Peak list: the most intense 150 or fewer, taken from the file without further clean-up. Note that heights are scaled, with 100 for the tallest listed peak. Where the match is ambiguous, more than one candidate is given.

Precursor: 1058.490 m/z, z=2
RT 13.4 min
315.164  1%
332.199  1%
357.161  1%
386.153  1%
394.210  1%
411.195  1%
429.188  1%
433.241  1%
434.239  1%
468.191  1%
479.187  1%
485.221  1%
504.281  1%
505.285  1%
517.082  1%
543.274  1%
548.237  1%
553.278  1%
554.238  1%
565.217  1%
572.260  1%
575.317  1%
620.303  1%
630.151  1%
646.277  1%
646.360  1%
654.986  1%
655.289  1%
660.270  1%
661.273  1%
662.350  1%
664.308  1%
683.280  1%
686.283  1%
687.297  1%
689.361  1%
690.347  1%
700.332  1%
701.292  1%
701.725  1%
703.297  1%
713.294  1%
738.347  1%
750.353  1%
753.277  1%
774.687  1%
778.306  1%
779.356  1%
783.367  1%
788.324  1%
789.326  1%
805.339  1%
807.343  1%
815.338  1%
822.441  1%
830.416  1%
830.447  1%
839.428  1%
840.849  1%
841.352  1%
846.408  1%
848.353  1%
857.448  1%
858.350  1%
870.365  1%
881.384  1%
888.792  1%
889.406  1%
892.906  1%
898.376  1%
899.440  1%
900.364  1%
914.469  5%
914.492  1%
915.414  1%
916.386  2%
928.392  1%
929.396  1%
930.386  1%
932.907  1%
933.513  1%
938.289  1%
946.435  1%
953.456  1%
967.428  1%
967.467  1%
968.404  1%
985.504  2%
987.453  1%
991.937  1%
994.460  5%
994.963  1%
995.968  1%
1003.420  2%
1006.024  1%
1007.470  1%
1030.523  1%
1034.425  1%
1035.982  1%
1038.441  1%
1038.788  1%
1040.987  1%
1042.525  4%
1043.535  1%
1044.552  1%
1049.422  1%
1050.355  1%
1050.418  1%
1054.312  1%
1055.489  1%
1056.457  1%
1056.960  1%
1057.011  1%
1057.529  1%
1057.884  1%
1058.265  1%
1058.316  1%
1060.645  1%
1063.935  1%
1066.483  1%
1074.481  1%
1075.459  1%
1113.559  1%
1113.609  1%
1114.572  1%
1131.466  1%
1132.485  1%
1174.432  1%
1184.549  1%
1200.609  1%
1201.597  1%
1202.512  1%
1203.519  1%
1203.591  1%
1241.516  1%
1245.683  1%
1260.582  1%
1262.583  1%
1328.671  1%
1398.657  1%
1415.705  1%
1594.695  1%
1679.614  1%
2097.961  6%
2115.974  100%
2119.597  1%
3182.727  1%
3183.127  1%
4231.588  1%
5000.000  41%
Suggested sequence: [+57.0215]-APC[+57.0215]VSESQSAGAGPANAATQGK (possible, 40%)
Annotation: 433.241 [y4] | 504.281 [y5] | 575.317 [y6] | 689.361 [y7] | 857.448 [y9] | 914.469 [y10] | 985.504 [y11] | 1042.525 [y12] | 1113.559 [y13] | 1200.609 [y14] | 994.460 [y21^2] | 386.153 [b3] | 485.221 [b4] | 701.292 [b6] | 788.324 [b7] | 916.386 [b8] | 1003.420 [b9] | 1131.466 [b11] | 1202.512 [b12] | 315.164 [y3-NH3] | 839.428 [y9-H2O] | 1398.657 [y16-NH3] | 554.238 [b5-H2O] | 683.280 [b6-H2O] | 898.376 [b8-H2O] | 1241.516 [b13-H2O] | 1594.695 [b17-H2O] | 2115.974 [prec] | 789.326 [b7+i] | 994.963 [y21^2+i] | 1043.535 [y12+i] | 1114.572 [y13+i] | 1203.519 [b12+i]

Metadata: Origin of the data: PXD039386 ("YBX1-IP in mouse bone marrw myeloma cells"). Source organism: Mus musculus. Recorded for this sample: material: bone marrow myeloma cells; treatment: immunoprecipitation with anti-YBX1 antibody; extract: YBX1 immunoprecipitate, in-gel trypsin digest. The digestion used trypsin. The instrument was Q Exactive HF, and the fragmentation method was CID.